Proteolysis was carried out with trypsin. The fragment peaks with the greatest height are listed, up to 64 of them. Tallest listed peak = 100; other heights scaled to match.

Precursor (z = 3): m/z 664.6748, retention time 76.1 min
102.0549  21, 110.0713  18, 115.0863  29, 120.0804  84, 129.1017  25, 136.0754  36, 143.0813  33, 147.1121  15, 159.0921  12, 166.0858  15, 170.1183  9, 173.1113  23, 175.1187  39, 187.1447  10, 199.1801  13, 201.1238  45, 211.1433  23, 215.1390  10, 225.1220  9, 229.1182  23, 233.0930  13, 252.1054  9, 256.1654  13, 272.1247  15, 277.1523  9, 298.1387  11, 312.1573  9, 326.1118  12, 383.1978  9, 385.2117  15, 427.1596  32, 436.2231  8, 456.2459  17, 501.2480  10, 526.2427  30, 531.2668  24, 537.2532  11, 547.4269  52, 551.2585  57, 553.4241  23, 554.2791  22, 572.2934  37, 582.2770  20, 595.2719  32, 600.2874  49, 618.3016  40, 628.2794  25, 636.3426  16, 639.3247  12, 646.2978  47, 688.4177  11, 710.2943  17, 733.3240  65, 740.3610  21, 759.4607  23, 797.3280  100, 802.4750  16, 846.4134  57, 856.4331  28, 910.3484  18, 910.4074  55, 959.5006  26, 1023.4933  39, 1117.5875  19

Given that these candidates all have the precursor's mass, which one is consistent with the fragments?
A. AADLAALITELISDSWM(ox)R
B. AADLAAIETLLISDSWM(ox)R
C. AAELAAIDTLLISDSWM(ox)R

C, which is AAELAAIDTLLISDSWM(ox)R.

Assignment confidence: very strong
Annotation: Imm-E 102.05, a2 115.09, b2 143.08, Imm-W 159.09, y1 175.12, internal-LAA 256.17, b3 272.12, y4 2+ 298.14, b4 385.21, b5 456.25, y4-CH4SO 531.27, y4 595.27, y5-CH4SO 646.30, y5 710.29, y6-CH4SO 733.32, y6 797.33, y7-CH4SO 846.41, b9 856.43, y7 910.41, y8-CH4SO 959.50, y8 1023.49